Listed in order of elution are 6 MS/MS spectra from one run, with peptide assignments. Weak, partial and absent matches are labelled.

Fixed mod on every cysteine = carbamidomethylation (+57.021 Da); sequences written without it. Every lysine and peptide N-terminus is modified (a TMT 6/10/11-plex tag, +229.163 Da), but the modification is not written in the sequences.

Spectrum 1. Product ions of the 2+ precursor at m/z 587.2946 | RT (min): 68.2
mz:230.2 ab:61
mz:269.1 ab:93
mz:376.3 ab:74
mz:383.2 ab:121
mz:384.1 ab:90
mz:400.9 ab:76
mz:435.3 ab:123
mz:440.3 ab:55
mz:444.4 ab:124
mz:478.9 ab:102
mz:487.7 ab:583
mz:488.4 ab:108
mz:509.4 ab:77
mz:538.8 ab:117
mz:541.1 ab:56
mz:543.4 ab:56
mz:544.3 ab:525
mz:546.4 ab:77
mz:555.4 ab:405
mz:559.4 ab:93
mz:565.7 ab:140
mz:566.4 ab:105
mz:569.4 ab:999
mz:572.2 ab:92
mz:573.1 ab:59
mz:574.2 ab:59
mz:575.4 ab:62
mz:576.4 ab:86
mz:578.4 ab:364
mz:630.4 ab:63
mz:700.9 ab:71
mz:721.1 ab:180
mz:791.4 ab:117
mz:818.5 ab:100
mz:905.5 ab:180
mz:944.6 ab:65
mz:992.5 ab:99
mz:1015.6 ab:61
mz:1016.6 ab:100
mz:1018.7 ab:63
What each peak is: y2+ at 269.1, y5+ at 544.3, parent-H2O++ at 578.4, b4+ at 630.4, b6+ at 818.5, b7+ at 905.5, b8+ at 992.5
Putative peptide: ASIESTSSY
Assignment confidence: probable, 95%
Molecular formula: C47[13C]4H81N10[15N]O20 | Monoisotopic mass: 1172.5764 Da | Mass error: -1.5 ppm | Intensity explained: 23% | Observed mass: 1172.575 Da | Residues whose order the peaks leave open: A1-E4, S5-T6

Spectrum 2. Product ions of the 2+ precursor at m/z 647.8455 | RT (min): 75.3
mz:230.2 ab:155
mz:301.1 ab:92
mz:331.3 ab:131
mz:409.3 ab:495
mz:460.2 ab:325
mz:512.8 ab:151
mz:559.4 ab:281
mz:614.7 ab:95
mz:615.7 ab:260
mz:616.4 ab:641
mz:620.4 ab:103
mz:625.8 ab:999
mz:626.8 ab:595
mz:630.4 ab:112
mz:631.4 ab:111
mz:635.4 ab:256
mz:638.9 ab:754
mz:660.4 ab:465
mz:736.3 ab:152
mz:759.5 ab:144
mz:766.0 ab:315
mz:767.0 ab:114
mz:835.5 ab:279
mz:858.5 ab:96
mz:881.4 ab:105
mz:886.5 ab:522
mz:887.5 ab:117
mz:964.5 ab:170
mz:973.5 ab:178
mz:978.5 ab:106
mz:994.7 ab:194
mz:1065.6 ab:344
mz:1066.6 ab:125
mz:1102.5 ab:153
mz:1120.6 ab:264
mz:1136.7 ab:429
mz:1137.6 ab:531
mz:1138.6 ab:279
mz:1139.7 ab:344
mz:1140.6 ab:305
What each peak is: b1+ at 331.3, y3+ at 409.3, b2+ at 460.2, b3+ at 559.4, y5+ at 635.4, parent-H2O++ at 638.9, b4+ at 660.4, y6+ at 736.3, y7+ at 835.5, a6+ at 858.5, b6+ at 886.5, b6+ isotope at 887.5, y8+ at 964.5, b7+ at 973.5, b8-H2O+ at 1102.5, b8+ at 1120.6
Putative peptide: TEVTPESFR
Assignment confidence: confident, 99%
Molecular formula: C54[13C]4H92N13[15N]O19 | Monoisotopic mass: 1293.6768 Da | Mass error: -0.2 ppm | Intensity explained: 41% | Observed mass: 1293.676 Da | Residues whose order the peaks leave open: P5-E6

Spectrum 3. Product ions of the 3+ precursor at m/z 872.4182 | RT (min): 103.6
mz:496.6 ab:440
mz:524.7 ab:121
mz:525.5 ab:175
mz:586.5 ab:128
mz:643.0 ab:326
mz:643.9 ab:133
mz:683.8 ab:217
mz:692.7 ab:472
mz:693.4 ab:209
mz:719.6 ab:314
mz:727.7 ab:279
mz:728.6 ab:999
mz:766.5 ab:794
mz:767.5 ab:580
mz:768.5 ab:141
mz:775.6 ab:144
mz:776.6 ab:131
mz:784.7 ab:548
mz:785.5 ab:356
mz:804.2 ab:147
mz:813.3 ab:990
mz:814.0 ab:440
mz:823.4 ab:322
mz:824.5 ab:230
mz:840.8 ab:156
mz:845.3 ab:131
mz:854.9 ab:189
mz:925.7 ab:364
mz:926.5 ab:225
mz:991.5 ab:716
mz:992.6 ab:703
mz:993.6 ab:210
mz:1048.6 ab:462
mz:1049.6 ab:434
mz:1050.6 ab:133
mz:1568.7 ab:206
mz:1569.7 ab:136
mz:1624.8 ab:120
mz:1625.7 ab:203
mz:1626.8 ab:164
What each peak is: y11++ at 496.6, y12++ at 524.7, b9++ at 643.0, y8+ at 766.5, b12-H2O++ at 775.6, b12++ at 784.7, b13-H2O++ at 804.2, b13++ at 813.3, y9+ at 823.4, b16++ at 925.7, y11+ at 991.5, y12+ at 1048.6, b13+ at 1624.8
Putative peptide: SCSCSETNEVALGPAGPPGGP(ox)GLR
Assignment confidence: unlikely, 20%
Could also be: SCSCSETNEVALGPAGPP(ox)GGPGLR (unlikely, 15%)
The site of the modification is ambiguous.
Observed mass: 2614.233 Da

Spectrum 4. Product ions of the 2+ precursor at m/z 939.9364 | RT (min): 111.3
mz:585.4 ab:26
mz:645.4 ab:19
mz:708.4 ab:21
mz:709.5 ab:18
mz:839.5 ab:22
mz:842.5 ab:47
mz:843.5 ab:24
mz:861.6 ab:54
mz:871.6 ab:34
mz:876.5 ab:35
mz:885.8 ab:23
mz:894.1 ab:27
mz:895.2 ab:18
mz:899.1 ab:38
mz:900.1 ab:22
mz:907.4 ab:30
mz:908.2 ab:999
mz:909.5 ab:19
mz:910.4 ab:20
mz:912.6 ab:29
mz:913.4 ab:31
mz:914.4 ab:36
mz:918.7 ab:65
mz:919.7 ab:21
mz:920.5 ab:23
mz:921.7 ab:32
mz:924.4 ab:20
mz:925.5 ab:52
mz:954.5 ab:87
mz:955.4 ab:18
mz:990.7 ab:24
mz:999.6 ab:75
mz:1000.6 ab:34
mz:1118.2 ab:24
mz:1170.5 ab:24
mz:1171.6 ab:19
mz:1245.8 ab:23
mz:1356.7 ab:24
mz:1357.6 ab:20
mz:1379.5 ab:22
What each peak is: b3+ at 708.4, b4+ at 839.5, y6-H2O+ at 907.4, y6+ at 925.5, b5+ at 954.5, b5+ isotope at 955.4, b7+ at 1170.5, b9+ at 1356.7
Putative peptide: EYWMDSEGEM(ox)K
Assignment confidence: confident, 99%
Molecular formula: C76[13C]8H125N15[15N]2O27S2 | Monoisotopic mass: 1877.8581 Da | Mass error: +0.1 ppm | Intensity explained: 13% | Observed mass: 1877.858 Da | Residues whose order the peaks leave open: E1-W3, S6-E7, G8-E9, M10-K11

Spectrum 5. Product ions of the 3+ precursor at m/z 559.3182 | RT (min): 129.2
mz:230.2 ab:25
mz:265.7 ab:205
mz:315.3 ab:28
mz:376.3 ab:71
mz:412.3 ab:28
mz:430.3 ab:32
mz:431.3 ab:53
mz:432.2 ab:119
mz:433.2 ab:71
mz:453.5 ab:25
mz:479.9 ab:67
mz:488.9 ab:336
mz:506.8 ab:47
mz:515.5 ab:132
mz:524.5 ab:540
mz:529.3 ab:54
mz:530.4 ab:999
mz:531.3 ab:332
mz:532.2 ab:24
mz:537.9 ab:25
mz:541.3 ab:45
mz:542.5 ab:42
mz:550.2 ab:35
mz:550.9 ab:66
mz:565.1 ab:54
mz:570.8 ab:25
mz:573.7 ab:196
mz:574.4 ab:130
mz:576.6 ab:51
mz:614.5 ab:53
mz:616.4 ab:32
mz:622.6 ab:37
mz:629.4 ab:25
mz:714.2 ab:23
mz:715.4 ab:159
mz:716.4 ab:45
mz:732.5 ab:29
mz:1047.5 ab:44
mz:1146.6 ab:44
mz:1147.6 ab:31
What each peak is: y3++ at 265.7, y4++ at 315.3, y1+ at 376.3, b2+ at 432.2, b7-H2O++ at 479.9, b7++ at 488.9, b8-H2O++ at 515.5, b8++ at 524.5, b3+ at 529.3, y3+ at 530.4, y3+ isotope at 531.3, b9++ at 573.7, y9++ at 574.4, b4+ at 616.4, b10++ at 622.6, y4+ at 629.4, b5+ at 715.4, b5+ isotope at 716.4, b8+ at 1047.5, b9+ at 1146.6
Putative peptide: DSPSVW(kyn)AAVPGK
Assignment confidence: probable, 90%
Molecular formula: C70[13C]8H124N16[15N]2O22 | Monoisotopic mass: 1674.9347 Da | Mass error: -1.1 ppm | Intensity explained: 82% | Observed mass: 1674.933 Da | Residues whose order the peaks leave open: D1-S2, W6-A7

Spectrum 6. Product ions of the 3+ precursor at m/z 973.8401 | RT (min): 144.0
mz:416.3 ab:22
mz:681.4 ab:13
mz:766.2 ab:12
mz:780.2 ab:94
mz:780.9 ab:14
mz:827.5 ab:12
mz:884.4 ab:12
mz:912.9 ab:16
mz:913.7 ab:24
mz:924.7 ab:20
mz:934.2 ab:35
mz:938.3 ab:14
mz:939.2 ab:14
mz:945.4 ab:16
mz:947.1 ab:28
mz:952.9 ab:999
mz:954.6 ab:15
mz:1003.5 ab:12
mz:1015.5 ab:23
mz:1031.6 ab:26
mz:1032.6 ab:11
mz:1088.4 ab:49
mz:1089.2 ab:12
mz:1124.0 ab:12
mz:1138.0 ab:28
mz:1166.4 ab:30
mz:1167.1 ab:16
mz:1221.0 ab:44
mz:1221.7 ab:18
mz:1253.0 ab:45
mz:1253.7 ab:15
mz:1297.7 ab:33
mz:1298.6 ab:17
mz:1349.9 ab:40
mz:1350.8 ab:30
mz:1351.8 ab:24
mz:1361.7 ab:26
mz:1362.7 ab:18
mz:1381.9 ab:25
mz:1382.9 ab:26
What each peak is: b2+ at 416.3, b11++ at 780.2, b8+ at 1031.6, b8+ isotope at 1032.6, b17++ at 1088.4, b18++ at 1138.0, b19++ at 1166.4, y22++ at 1253.0, y13+ at 1361.7, y13+ isotope at 1362.7
Putative peptide: GEP(ox)GLQGFP(ox)GKP(ox)GFLGEVGPP(ox)GM(ox)R
Assignment confidence: unlikely, 25%
Could also be: GEP(ox)GLQGFP(ox)GKP(ox)GFLGEVGP(ox)P(ox)GMR (unlikely, 10%)
The site of the modification is ambiguous.
Observed mass: 2918.498 Da

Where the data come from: Sample organism: Mus musculus. Proteins were cut into peptides with trypsin. Acquisition: CID on Orbitrap Fusion Lumos. Fragment tolerance: 0.5 m/z.